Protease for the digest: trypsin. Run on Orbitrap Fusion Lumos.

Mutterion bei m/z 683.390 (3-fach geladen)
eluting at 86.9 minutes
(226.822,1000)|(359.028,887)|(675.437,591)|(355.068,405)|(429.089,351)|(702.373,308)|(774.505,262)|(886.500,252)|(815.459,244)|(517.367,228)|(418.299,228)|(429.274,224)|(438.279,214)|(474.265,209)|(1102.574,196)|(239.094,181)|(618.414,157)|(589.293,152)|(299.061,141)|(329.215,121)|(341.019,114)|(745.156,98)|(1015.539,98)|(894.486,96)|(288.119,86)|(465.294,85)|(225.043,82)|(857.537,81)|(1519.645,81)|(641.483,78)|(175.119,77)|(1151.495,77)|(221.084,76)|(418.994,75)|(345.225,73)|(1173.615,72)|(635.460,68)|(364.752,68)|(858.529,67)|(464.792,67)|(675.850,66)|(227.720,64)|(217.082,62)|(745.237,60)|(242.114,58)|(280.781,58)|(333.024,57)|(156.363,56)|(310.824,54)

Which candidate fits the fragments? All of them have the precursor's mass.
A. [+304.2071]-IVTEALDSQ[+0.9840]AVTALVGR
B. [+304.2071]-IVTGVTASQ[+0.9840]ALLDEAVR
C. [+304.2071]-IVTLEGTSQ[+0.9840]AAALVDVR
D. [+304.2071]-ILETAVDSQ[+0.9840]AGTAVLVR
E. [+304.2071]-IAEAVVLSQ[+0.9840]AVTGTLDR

[+304.2071]-IVTGVTASQ[+0.9840]ALLDEAVR, labeled B.

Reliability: 0.99
Peak identities: [(175.119, "y1"), (345.225, "y3"), (474.265, "y4"), (589.293, "y5"), (702.373, "y6"), (815.459, "y7"), (886.500, "y8"), (1015.539, "y9"), (1102.574, "y10"), (1173.615, "y11"), (418.299, "b1"), (517.367, "b2"), (618.414, "b3"), (675.437, "b4"), (774.505, "b5"), (857.537, "b6-H2O"), (288.119, "internal ASQ[+0.9840]")]